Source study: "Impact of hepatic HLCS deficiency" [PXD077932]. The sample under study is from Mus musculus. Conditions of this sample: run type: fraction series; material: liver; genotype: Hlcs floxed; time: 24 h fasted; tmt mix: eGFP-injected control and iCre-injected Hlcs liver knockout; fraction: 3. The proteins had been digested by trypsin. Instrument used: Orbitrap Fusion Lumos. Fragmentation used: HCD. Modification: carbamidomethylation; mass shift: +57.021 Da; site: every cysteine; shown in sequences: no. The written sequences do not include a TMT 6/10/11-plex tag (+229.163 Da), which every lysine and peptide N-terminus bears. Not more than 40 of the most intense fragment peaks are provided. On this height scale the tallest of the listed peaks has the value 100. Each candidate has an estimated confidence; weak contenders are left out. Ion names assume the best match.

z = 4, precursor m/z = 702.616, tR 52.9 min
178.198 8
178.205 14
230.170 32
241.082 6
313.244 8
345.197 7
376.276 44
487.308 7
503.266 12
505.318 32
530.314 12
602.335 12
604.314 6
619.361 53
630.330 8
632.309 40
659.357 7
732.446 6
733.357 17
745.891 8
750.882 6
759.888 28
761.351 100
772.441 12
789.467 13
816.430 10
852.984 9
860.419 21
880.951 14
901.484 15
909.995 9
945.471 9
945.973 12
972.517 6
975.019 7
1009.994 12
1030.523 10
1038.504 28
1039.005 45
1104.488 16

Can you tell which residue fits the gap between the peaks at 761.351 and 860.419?
A difference of 99.068 is observed; it matches valine (V), residue mass 99.068.

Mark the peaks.
230.170 cleaved tag | 345.197 b1 | 376.276 y1 | 487.308 y2-H2O | 503.266 b3 | 505.318 y2 | 530.314 internal-DGK | 602.335 y3-NH3 | 604.314 a4 | 619.361 y3 | 632.309 b4 | 659.357 internal-EDGK | 732.446 y4 | 733.357 a5 | 750.882 b10-H2O++ | 759.888 b10++ | 761.351 b5 | 772.441 y5-NH3 | 789.467 y5 | 816.430 b11++ | 860.419 b6 | 880.951 b12++ | 901.484 y6-NH3 | 909.995 y12++ | 945.471 b13++ | 945.973 b13++ isotope | 1009.994 b14++ | 1030.523 y7-NH3 | 1038.504 b15++ | 1039.005 b15++ isotope | 1104.488 b8

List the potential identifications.
#1 DTGEEVEDGKIEEEGLNEK | 99%

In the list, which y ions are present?
y1, y2, y3, y4, y5 and y12.

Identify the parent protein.
High mobility group nucleosome-binding domain-containing protein 5 (Hmgn5, Q9JL35), residues 143 to 161.

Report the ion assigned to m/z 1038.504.
m/z: 1038.504 | Ion: b15++ | Description: the first 15 residues (DTGEEVEDGKIEEEG), charge 2+

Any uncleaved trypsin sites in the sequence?
The missed-cleavage count is 1, with no cut after K10.